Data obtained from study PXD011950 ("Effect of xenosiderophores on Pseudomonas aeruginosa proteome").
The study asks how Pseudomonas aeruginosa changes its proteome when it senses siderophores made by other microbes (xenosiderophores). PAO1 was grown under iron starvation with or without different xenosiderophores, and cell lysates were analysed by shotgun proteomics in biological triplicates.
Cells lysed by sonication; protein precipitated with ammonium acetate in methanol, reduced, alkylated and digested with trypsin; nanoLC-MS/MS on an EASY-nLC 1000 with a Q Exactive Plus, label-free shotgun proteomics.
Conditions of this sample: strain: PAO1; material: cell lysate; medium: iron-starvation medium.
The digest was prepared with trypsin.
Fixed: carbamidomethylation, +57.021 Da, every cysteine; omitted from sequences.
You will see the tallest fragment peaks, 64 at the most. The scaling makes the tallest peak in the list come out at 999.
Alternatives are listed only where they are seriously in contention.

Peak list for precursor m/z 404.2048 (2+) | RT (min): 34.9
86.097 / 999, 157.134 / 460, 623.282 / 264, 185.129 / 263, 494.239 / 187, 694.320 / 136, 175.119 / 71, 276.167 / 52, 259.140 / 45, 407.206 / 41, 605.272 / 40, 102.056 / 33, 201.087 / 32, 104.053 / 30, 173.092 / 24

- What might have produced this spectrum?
    LAESMTR, probability 99%

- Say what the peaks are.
  Imm-L/I = 86.097, Imm-E = 102.056, Imm-M = 104.053, a2 = 157.134, int AE-CO = 173.092, y1 = 175.119, b2 = 185.129, int AE = 201.087, y2-NH3 = 259.140, y2 = 276.167, y3 = 407.206, y4 = 494.239, y5-H2O = 605.272, y5 = 623.282, y6 = 694.320